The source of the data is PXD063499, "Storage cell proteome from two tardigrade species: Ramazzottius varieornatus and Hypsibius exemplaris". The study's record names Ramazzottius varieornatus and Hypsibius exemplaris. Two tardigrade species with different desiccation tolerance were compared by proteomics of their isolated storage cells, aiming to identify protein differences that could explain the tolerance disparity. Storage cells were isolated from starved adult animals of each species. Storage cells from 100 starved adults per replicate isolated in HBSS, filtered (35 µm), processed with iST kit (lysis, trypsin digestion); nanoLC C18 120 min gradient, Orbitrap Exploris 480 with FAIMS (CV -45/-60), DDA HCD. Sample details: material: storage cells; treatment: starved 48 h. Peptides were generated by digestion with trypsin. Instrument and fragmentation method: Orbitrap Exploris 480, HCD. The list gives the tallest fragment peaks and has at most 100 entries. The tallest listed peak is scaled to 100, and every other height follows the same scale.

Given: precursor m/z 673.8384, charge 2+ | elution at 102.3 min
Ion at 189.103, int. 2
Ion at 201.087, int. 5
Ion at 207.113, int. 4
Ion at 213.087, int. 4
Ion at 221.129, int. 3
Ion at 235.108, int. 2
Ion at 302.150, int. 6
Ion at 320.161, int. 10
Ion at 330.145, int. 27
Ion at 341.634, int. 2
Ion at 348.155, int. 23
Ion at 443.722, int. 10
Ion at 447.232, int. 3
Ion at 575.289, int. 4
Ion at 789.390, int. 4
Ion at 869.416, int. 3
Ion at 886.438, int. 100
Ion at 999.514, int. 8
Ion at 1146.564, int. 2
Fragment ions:
- y(4), 447.232
- y(5), 575.289
- y(7), 789.390
- y(8), 886.438
- y(8)²⁺, 443.722
- y(9), 999.514
- b(2), 201.087
- b(3), 348.155
- y(8)-NH3, 869.416
- b(3)-H2O, 330.145
- a(3), 320.161
- SF-CO internal, 207.113
- PD internal, 213.087
- SF internal, 235.108
Best candidate: (+42.01)-ASFLPDVQSANR (confidence 99%)
Modified residues: acetylation on the N-terminus
Molecular formula: C58H91N17O20
Mass error: -0.3 ppm
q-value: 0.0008
Protein match: Uncharacterized protein (RvY_13921-1, A0A1D1VPJ9)
Protein positions: 2-13
Protein's organism: Ramazzottius varieornatus
Observed mass: 1345.662 Da
Stretches of unproven order: A1-S2, D6-V7, S9-R12